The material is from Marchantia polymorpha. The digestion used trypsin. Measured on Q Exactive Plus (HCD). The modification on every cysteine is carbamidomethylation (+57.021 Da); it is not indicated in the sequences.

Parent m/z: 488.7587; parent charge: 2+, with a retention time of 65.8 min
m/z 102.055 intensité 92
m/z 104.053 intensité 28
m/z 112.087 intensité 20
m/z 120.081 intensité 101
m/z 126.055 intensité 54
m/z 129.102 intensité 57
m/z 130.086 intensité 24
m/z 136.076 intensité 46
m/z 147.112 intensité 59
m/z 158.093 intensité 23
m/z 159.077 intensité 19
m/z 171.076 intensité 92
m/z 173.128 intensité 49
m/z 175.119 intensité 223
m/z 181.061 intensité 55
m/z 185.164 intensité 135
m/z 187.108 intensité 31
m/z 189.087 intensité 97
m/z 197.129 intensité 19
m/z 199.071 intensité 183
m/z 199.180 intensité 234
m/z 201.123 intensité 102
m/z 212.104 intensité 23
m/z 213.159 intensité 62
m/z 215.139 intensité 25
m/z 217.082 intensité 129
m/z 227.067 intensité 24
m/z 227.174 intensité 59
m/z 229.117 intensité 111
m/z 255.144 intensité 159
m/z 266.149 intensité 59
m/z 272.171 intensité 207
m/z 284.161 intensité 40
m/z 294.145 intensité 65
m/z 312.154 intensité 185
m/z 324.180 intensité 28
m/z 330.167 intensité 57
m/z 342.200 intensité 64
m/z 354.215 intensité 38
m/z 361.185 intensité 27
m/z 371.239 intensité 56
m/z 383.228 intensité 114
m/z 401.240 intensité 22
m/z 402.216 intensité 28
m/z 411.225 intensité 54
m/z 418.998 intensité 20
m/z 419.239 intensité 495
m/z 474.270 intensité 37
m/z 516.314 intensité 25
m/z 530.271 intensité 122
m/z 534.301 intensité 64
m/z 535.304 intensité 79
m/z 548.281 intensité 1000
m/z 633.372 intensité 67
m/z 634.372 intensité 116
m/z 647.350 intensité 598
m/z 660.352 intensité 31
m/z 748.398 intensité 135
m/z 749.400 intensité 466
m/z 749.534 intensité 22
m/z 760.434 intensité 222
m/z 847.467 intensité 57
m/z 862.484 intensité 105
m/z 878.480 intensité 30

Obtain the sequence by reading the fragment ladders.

The neutral mass of the precursor (m/z 488.7587, 2+) is 975.503 Da.

Take water plus a proton (19.018) as the start and read the y series from the C-terminus:
y1 175.119: +156.101 = R
y2 272.171: +97.052 = P
y3 419.239: +147.068 = F
y4 548.281: +129.042 = E
y5 647.350: +99.069 = V
y6 760.434: +113.084 = L/I
y7 847.467: +87.033 = S
Spacing between the final y ion and MH+: 129.04 = E

b ions, from the N-terminus, starting at a proton (1.007):
b2 217.082: +216.075 = a gap consistent with D + T, or E + S
b3 330.167: +113.085 = L/I

matched_peptide = ESLVEFPR; calculated_mass = 975.503 Da. The mass differences alone cannot distinguish L from I.

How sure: almost certain
Labelled peaks: 102.06 [a(1)], 112.09 [immonium R-17], 120.08 [immonium F], 158.09 [y(1)-17], 173.13 [int. SL-28], 175.12 [y(1)], 185.16 [int. LV-28], 189.09 [a(2)], 199.07 [b(2)-18], 201.12 [int. SL], 213.16 [int. LV], 217.08 [b(2)], 229.12 [int. VE], 255.14 [y(2)-17], 272.17 [y(2)], 312.15 [b(3)-18], 324.18 [y(5)^2], 330.17 [b(3)], 342.20 [int. LVE], 402.22 [y(3)-17], 411.23 [b(4)-18], 419.24 [y(3)], 530.27 [y(4)-18], 548.28 [y(4)], 647.35 [y(5)], 760.43 [y(6)], 847.47 [y(7)]